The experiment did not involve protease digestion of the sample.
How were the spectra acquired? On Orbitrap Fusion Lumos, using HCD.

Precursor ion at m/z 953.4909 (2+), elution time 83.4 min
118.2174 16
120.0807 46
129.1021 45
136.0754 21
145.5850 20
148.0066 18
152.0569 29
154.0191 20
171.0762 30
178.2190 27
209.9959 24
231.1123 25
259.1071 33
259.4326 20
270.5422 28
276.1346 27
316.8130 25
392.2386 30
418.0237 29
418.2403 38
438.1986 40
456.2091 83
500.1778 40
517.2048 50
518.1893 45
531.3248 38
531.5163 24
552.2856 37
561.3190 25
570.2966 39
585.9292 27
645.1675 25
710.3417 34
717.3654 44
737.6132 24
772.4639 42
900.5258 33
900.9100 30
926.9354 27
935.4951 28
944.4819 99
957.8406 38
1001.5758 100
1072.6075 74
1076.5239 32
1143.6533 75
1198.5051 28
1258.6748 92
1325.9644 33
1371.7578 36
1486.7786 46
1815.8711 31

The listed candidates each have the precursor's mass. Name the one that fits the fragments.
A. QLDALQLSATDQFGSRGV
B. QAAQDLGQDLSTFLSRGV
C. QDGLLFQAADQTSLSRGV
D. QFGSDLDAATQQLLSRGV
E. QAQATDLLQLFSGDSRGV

The answer is D, QFGSDLDAATQQLLSRGV.

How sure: 99%
Peak assignments:
y9: 1001.58
precursor-H2O 2+: 944.48
y12: 1258.67
y11: 1143.65
y10: 1072.61
b5-H2O: 517.20
y14: 1486.78
imm F: 120.08
b5-NH3: 518.19
y7: 772.46
y5: 531.32
y4: 418.24
y13: 1371.76
y8: 900.53
b2-NH3: 259.11
b2: 276.13